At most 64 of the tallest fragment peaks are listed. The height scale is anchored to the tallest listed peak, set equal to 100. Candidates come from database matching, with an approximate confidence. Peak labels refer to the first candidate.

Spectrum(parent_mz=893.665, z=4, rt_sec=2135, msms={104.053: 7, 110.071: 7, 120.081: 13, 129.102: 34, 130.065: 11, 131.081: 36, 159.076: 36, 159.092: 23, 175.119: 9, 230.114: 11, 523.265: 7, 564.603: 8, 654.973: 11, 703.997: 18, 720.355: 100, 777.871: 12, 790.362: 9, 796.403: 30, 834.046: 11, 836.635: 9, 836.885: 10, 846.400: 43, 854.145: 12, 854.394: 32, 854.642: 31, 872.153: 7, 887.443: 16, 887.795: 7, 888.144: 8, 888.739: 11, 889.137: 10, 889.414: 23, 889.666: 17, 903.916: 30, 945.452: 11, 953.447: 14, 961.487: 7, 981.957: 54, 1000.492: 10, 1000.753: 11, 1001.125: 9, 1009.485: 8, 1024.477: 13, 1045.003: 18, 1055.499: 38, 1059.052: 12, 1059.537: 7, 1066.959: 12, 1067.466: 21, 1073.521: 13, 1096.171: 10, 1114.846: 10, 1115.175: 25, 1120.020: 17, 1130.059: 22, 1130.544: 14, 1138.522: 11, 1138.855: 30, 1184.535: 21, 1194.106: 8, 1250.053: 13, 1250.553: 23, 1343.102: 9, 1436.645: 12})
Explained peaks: 175.119: y1 +R, 720.355: y12²⁺, 777.871: y13²⁺ +D, 846.400: y14²⁺ +H, 564.603: y14³⁺, 903.916: y15²⁺ +D, 953.447: y16²⁺ +V, 981.957: y17²⁺ +G, 654.973: y17³⁺, 1055.499: y18²⁺ +F, 703.997: y18³⁺, 1120.020: y19²⁺ +E, 1184.535: y20²⁺ +E, 1250.053: y21²⁺ +M, 1343.102: y22²⁺ +W, 1114.846: y28³⁺, 1138.522: y29³⁺ +A, 854.145: y29⁴⁺, 159.076: b2 +SA, 230.114: b3 +A, 887.443: b9, 1073.521: b10 +W, 1066.959: b19²⁺, 131.081: a2, 889.414: precursor-NH3⁴⁺, 104.053: M immonium, 110.071: H immonium, 120.081: F immonium, 159.092: W immonium, 854.394: y29⁴⁺ M+1, 854.642: y29⁴⁺ M+2, 889.666: precursor-NH3⁴⁺ M+1, 1067.466: b19²⁺ M+1, 1115.175: y28³⁺ M+1, 1138.855: y29³⁺ M+1, 1250.553: y21²⁺ M+1
Putative IDs:
#1 SAAGSQAKWWMEEFGVDHDPSRVYGENNTFR: 0.90
Modifications: none; Molecular formula: C157H223N45O50S; Monoisotopic mass: 3570.6011 Da; Matched intensity: 70%; Bonds covered: 14 of 30; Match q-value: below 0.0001; Taxon: Akkermansia muciniphila; Observed mass: 3570.631 Da; Order not shown by the fragments: S1-A2, G4-W9, P20-F30

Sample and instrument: Sample species: Akkermansia muciniphila ATCC BAA-835. Experimental condition: strain: MucT (ATCC BAA-835); material: cells; medium: basal medium; treatment: vehicle control; time: 21 h. Peptides were generated by digestion with trypsin. Data were collected with HCD fragmentation on Orbitrap Exploris 480.